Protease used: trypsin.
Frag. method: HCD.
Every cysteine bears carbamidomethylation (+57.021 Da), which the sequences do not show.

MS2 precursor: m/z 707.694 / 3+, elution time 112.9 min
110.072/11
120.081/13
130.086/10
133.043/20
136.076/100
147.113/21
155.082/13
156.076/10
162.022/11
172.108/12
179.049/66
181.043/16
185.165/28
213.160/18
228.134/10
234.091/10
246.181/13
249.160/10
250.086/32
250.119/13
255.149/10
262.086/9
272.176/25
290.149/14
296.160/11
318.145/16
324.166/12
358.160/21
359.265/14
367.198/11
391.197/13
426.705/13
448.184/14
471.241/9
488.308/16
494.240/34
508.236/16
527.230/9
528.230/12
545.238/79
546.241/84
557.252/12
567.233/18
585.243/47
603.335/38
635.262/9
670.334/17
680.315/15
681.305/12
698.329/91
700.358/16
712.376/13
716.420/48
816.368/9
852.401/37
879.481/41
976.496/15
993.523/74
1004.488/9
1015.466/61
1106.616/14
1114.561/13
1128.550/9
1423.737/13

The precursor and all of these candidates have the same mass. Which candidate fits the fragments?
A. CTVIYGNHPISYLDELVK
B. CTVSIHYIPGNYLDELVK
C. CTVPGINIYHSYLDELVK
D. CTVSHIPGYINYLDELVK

D (CTVSHIPGYINYLDELVK). The b and y ion matches total 8 for A, 14 for B, 8 for C and 20 for D.

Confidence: confident, 99%
Fragment annotation: imm. H (110.072), y1-NH3 (130.086), a1 (133.043), imm. Y (136.076), y1 (147.113), internal-PG (155.082), internal-LV-CO (185.165), internal-LV (213.160), internal-IN (228.134), a2 (234.091), y2 (246.181), b2 (262.086), internal-PGY (318.145), internal-VSH (324.166), internal-LDE (358.160), y3 (359.265), internal-YIN (391.197), b8 2+ (426.705), b4 (448.184), internal-LDEL (471.241), y4 (488.308), b9 2+ (508.236), a5 (557.252), b5-H2O (567.233), b5 (585.243), y5 (603.335), a6 (670.334), b6-H2O (680.315), b6 (698.329), y12 2+ (712.376), y6 (716.420), b8 (852.401), y7 (879.481), y8-NH3 (976.496), y8 (993.523), b9 (1015.466), y9 (1106.616), b10 (1128.550), y12 (1423.737)